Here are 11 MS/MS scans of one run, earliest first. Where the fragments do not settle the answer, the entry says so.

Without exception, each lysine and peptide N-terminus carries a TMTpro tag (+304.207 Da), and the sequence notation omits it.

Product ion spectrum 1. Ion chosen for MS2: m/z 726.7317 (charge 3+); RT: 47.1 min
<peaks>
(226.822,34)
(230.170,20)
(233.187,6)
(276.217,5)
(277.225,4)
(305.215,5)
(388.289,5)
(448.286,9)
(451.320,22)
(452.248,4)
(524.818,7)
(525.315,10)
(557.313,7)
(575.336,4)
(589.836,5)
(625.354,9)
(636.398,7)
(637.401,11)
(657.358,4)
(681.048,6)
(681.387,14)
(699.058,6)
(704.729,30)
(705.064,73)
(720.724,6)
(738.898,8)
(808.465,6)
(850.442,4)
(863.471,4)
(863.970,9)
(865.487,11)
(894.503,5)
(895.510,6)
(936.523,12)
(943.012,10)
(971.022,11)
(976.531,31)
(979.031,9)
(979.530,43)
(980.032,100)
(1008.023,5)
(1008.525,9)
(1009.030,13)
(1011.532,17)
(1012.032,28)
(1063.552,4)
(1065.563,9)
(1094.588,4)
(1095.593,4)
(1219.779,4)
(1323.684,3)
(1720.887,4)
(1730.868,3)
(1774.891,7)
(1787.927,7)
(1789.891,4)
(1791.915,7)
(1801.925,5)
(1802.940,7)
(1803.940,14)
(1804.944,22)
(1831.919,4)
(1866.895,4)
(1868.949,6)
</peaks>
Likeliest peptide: M[Oxidation]NKDEAGGNWK
Confidence: strong
Monoisotopic mass: 2177.1721 Da; Measured neutral mass: 2177.173 Da
Peak labels: whole tag = 305.215, y1 = 451.320, b1 = 452.248, b4++ = 557.313, y2 = 637.401, b6++ = 657.358, precursor-H2O+++ = 720.724, y4 = 808.465, y10++ = 863.970, y5 = 865.487, y6 = 936.523, y7 = 1065.563

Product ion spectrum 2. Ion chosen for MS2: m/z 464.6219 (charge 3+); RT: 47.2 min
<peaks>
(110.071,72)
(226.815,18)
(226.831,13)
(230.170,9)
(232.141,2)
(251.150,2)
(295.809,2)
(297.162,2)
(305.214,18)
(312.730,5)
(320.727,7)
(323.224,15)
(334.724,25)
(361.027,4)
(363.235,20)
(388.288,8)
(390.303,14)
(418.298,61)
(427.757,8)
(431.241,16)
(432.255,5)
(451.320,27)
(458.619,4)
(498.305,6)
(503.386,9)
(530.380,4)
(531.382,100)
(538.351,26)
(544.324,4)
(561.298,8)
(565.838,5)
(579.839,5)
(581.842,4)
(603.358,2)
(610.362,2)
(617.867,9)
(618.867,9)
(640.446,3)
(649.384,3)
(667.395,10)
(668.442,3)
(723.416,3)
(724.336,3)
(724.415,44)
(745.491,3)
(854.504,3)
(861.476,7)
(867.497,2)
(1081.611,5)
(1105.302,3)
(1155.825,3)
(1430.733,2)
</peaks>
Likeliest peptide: LLHGESK
Confidence: very strong
Monoisotopic mass: 1390.8429 Da; Measured neutral mass: 1390.844 Da
Peak labels: imm(H) = 110.071, int LH = 251.150, whole tag = 305.214, b3++ = 334.724, b4++ = 363.235, a1 = 390.303, b1 = 418.298, b5++ = 427.757, y5++ = 431.241, y1 = 451.320, precursor-H2O+++ = 458.619, a2 = 503.386, b2 = 531.382, y2 = 538.351, a3 = 640.446, y3-H2O = 649.384, y3 = 667.395, b3 = 668.442, y4 = 724.415, b5 = 854.504, y5 = 861.476

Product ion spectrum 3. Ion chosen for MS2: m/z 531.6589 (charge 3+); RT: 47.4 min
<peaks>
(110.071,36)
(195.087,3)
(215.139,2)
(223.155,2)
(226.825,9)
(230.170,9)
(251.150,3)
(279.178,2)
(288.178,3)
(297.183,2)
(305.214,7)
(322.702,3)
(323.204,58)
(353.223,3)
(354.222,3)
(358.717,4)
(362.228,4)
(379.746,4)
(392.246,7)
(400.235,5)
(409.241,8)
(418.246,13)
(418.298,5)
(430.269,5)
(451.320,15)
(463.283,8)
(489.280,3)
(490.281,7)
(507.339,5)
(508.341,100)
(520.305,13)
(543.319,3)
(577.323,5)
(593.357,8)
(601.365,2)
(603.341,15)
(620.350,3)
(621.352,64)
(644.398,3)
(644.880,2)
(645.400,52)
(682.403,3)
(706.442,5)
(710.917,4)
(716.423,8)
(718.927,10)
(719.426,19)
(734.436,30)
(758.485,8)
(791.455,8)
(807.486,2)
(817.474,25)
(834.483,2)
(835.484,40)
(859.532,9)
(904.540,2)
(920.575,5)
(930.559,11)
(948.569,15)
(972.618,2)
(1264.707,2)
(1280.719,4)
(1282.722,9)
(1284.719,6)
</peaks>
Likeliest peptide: SAGTITLHGK
Confidence: very strong
Monoisotopic mass: 1591.9543 Da; Measured neutral mass: 1591.955 Da
Peak labels: imm(H) = 110.071, int HG = 195.087, int TI = 215.139, int LH-CO = 223.155, int LH = 251.150, whole tag = 305.214, y3++ = 323.204, y4++ = 379.746, b1 = 392.246, y5++ = 430.269, y1 = 451.320, b2 = 463.283, y2 = 508.341, b3 = 520.305, b8++ = 543.319, a4 = 593.357, y9++ = 601.365, b4-H2O = 603.341, b4 = 621.352, y3 = 645.400, a5 = 706.442, b5-H2O = 716.423, b5 = 734.436, y4 = 758.485, a6 = 807.486, b6-H2O = 817.474, b6 = 835.484, y5 = 859.532, a7 = 920.575, b7-H2O = 930.559, b7 = 948.569, y6 = 972.618

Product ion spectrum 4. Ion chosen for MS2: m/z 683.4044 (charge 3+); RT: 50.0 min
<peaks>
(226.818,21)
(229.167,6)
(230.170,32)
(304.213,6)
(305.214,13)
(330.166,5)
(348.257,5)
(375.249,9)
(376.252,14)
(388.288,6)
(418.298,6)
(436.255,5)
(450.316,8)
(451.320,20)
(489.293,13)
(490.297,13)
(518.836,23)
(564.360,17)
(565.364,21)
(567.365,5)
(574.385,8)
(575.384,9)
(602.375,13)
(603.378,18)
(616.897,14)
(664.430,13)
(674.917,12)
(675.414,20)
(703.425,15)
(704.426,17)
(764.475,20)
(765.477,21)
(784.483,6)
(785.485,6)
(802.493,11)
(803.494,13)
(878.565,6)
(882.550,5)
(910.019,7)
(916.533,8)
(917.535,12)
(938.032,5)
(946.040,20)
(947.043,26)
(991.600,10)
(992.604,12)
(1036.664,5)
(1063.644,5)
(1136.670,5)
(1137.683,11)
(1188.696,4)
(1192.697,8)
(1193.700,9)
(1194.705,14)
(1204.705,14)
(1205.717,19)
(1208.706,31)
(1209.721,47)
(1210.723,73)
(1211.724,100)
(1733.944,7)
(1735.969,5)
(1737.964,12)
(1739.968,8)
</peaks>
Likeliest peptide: MTDNNTALKK
Confidence: weak
Measured neutral mass: 2047.191 Da
Peak labels: whole tag = 305.214, b1 = 436.255, y1 = 451.320

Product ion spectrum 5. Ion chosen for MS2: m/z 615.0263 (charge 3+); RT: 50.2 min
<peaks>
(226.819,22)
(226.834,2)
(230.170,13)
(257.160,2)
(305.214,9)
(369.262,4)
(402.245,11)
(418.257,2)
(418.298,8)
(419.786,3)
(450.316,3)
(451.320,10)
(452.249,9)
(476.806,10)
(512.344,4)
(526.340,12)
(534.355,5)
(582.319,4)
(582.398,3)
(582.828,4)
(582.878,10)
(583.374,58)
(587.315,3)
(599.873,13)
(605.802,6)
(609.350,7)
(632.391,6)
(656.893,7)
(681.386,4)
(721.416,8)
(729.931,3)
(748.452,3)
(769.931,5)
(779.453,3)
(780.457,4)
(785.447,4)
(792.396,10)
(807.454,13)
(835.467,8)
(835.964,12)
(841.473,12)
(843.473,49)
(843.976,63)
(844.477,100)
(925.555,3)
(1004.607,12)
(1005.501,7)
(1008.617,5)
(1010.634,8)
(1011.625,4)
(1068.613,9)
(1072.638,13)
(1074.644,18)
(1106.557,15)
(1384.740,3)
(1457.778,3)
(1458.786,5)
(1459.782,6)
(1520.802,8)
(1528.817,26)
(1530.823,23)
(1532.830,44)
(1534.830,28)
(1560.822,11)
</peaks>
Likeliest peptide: KTNVFNEQVR
Confidence: strong
Monoisotopic mass: 1842.0609 Da; Measured neutral mass: 1842.057 Da
Peak labels: y2-NH3 = 257.160, whole tag = 305.214, b1++ = 369.262, y3 = 402.245, b2++ = 419.786, b3++ = 476.806, b4++ = 526.340, b5++ = 599.873, precursor-NH3+++ = 609.350, b6++ = 656.893, b7++ = 721.416, b8++ = 785.447, y6 = 792.396, y8 = 1005.501, y9 = 1106.557

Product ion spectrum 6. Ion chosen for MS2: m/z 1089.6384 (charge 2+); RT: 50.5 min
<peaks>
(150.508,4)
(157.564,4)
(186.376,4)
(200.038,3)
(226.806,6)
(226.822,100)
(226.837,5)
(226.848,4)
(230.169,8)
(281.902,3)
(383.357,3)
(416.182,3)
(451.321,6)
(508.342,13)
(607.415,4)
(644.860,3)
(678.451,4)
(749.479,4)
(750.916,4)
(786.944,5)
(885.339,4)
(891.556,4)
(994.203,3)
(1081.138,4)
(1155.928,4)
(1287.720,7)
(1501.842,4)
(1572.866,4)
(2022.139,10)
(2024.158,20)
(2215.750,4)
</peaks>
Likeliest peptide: YTGNKDAAAAVGK
Confidence: very strong
Monoisotopic mass: 2177.2626 Da; Measured neutral mass: 2177.262 Da
Peak labels: y1 = 451.321, y2 = 508.342, y3 = 607.415, y4 = 678.451, y5 = 749.479, b9++ = 750.916, y7 = 891.556, precursor-NH3++ = 1081.138, b6 = 1287.720

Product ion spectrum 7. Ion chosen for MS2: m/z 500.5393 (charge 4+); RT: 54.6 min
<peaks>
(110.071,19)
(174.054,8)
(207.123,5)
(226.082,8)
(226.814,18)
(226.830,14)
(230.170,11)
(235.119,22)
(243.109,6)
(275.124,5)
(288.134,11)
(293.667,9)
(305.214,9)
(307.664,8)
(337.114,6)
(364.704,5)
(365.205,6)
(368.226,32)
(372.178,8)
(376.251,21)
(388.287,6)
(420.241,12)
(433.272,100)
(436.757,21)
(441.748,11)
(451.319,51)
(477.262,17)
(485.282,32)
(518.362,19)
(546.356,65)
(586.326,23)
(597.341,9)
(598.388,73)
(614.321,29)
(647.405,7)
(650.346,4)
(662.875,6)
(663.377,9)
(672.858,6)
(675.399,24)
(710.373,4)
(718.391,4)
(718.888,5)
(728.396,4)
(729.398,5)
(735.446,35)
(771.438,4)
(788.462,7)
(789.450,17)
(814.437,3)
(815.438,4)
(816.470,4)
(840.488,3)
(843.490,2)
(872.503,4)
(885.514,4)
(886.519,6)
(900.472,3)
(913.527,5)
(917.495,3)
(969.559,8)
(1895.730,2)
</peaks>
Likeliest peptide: AGLENQLPHHFK
Confidence: very strong
Monoisotopic mass: 1998.1296 Da; Measured neutral mass: 1998.128 Da
Peak labels: imm(H) = 110.071, int PH-CO = 207.123, int PH = 235.119, int NQ = 243.109, int HH = 275.124, whole tag = 305.214, y3++ = 368.226, int PHH = 372.178, b1 = 376.251, b2 = 433.272, y4++ = 436.757, y1 = 451.319, y5++ = 485.282, a3 = 518.362, b3 = 546.356, y7-NH3++ = 597.341, y2 = 598.388, a4 = 647.405, y8++ = 662.875, y8++ isotope = 663.377, b4 = 675.399, y9-H2O++ = 718.391, y9-NH3++ = 718.888, y3 = 735.446, b5-H2O = 771.438, y4 = 872.503, b6-NH3 = 900.472, b6 = 917.495, y5 = 969.559

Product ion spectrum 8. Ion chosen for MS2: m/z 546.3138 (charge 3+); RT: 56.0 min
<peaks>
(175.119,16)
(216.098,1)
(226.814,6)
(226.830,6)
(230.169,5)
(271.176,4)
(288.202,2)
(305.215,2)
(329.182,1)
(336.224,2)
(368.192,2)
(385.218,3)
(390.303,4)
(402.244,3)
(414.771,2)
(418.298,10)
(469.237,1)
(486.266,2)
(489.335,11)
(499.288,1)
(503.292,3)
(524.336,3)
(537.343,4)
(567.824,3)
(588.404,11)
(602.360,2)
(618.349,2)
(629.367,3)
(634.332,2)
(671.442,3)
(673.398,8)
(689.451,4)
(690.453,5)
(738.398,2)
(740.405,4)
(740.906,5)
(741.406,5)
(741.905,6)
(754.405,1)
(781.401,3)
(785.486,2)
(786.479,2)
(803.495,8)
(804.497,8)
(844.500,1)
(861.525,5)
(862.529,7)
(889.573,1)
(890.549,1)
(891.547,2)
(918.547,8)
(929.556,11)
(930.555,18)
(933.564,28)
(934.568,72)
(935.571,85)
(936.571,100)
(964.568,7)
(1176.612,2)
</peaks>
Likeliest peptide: RGQPLFMTVQR
Confidence: strong
Monoisotopic mass: 1635.9204 Da; Measured neutral mass: 1635.920 Da
Peak labels: y1 = 175.119, whole tag = 305.215, y3-NH3 = 385.218, y3 = 402.244, y4-NH3 = 486.266, y4 = 503.292, b7++ = 567.824, b8++ = 618.349, b3-NH3 = 629.367, y5 = 634.332, y6 = 781.401, y10 = 1176.612
Likely co-fragmented peptide: IAVTNLR [z=2] - y2 = 288.202, b2 = 489.335, b3 = 588.404, y5 = 602.360, y6 = 673.398, b4 = 689.451, b5 = 803.495

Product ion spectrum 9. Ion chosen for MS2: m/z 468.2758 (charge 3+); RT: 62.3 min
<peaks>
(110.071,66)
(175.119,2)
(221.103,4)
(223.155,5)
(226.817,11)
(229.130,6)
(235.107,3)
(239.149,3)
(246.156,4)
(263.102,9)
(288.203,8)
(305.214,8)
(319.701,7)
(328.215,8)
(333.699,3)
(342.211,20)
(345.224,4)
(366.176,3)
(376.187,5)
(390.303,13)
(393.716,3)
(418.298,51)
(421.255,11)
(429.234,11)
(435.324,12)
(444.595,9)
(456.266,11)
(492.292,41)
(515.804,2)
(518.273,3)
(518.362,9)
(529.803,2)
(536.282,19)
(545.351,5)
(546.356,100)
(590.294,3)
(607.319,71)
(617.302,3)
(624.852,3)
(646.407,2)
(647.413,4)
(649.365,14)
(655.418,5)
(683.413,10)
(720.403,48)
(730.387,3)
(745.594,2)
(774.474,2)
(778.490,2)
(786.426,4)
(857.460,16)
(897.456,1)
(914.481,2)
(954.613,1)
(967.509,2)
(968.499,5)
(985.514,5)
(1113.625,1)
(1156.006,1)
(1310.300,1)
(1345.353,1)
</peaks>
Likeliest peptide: LQHIDFVRA
Confidence: very strong
Monoisotopic mass: 1401.8053 Da; Measured neutral mass: 1401.806 Da
Peak labels: imm(H) = 110.071, y2-NH3 = 229.130, int DF-CO = 235.107, y2 = 246.156, int DF = 263.102, whole tag = 305.214, b3-NH3++ = 333.699, b3++ = 342.211, y3 = 345.224, int HID = 366.176, int IDF = 376.187, a1 = 390.303, b1 = 418.298, y7++ = 429.234, b5++ = 456.266, y4 = 492.292, int DFVR = 518.273, a2 = 518.362, b6++ = 529.803, b2 = 546.356, y5-NH3 = 590.294, y5 = 607.319, a3 = 655.418, b3 = 683.413, y6 = 720.403, b4-H2O = 778.490, y7 = 857.460, y8-H2O = 967.509, y8-NH3 = 968.499, y8 = 985.514

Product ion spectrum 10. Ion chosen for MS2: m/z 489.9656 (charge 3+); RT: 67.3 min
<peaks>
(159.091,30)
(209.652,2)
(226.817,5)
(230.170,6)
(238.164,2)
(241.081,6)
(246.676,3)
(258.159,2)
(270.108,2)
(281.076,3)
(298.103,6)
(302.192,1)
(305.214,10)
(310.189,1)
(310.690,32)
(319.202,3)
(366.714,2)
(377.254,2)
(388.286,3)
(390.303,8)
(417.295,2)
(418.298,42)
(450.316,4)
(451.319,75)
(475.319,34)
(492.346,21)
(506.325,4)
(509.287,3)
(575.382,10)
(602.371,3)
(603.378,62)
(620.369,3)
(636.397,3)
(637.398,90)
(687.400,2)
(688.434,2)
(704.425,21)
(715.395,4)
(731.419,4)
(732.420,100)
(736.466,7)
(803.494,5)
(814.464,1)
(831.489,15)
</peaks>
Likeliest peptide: LGQEVWK
Confidence: very strong
Monoisotopic mass: 1466.8742 Da; Measured neutral mass: 1466.875 Da
Peak labels: imm(W) = 159.091, whole tag = 305.214, y2-NH3++ = 310.690, y2++ = 319.202, a1 = 390.303, b1 = 418.298, y1 = 451.319, b2 = 475.319, a3 = 575.382, b3 = 603.378, y2-NH3 = 620.369, y2 = 637.398, a4 = 704.425, b4-NH3 = 715.395, b4 = 732.420, y3 = 736.466, a5 = 803.494, b5-NH3 = 814.464, b5 = 831.489

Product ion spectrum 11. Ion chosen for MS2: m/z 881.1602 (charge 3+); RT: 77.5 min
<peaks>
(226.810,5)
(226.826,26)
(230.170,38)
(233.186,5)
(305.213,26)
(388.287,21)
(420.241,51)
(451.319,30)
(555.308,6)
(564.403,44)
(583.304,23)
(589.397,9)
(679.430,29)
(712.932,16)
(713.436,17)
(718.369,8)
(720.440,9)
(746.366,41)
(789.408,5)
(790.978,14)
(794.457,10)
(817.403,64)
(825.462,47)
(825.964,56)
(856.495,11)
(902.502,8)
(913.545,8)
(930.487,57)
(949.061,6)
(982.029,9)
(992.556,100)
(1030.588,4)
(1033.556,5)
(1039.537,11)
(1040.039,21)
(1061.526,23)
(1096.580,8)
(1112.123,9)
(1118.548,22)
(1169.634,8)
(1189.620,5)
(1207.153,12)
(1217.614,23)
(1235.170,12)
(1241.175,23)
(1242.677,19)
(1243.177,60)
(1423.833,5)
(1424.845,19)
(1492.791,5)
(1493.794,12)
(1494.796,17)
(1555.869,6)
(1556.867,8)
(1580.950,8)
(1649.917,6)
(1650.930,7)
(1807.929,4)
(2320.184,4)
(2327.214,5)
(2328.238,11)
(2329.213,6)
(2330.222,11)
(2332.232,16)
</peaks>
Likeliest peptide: DYYAIMGVKPTDDLK
Confidence: very strong
Monoisotopic mass: 2640.4655 Da; Measured neutral mass: 2640.459 Da
Peak labels: whole tag = 305.213, b1 = 420.241, y1 = 451.319, a2 = 555.308, y2 = 564.403, b2 = 583.304, int GVK = 589.397, y3 = 679.430, y7++ = 712.932, y7++ isotope = 713.436, a3 = 718.369, int MGVK = 720.440, b3 = 746.366, a4 = 789.408, y9++ = 790.978, y4 = 794.457, b4 = 817.403, b9++ = 825.462, b9++ isotope = 825.964, y10++ = 856.495, b5 = 930.487, b12++ = 982.029, y6 = 992.556, b13++ = 1039.537, b13++ isotope = 1040.039, b6 = 1061.526, b7 = 1118.548, a8 = 1189.620, b8 = 1217.614, y7 = 1424.845, y9 = 1580.950, b9 = 1649.917, b9 isotope = 1650.930

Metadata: Digestion was done with trypsin. Spectra from Orbitrap Fusion Lumos.